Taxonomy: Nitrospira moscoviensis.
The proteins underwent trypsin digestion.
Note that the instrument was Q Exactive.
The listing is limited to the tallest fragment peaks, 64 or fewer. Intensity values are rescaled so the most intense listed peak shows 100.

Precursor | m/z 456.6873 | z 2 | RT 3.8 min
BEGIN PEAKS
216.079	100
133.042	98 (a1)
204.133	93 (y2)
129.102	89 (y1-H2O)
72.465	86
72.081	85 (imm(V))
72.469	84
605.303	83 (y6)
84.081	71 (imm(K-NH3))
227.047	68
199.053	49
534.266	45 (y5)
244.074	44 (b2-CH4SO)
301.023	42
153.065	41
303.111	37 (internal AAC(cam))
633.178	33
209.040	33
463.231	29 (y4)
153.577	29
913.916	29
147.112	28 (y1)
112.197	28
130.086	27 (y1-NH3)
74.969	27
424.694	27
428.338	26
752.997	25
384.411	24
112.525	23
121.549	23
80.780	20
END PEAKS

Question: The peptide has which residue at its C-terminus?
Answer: Lysine (K)

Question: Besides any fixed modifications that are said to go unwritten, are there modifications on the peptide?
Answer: Yes, it bears carbamidomethylation on C1, oxidation on M2 and carbamidomethylation on C5.

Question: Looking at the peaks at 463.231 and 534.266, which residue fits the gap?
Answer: The separation is 71.035, consistent with alanine (A) at residue mass 71.037.

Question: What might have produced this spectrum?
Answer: C(cam)M(ox)AAC(cam)VGK [0.99]

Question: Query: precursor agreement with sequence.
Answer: Error -6.9 ppm vs. calculated m/z 456.6904.